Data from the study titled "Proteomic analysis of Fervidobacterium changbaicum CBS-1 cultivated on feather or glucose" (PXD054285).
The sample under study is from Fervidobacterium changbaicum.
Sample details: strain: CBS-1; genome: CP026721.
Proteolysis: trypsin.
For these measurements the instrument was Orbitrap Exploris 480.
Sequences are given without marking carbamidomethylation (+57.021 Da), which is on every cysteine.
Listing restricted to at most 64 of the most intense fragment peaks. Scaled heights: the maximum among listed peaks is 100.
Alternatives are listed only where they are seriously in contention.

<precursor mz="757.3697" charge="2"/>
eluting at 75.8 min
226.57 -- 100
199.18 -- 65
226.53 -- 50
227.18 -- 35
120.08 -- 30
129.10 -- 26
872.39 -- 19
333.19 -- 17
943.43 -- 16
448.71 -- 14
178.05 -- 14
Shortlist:
- LLENTAYDFNWK: 90%
Matched intensity: 54%
Bond coverage: 4 of 11
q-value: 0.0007
Protein match: Peptidase S8 (CBS1_04230, A0ABX5QSD6)
Residues: 436-447
Precursor neutral mass: 1512.725 Da
Order not fixed by the main ion series: E3-T5, Y7-N10, W11-K12
Peak identities: imm(F) at 120.08, y1-H2O at 129.10, a2 at 199.18, b2 at 227.18, y2 at 333.19, y6 at 872.39, y7 at 943.43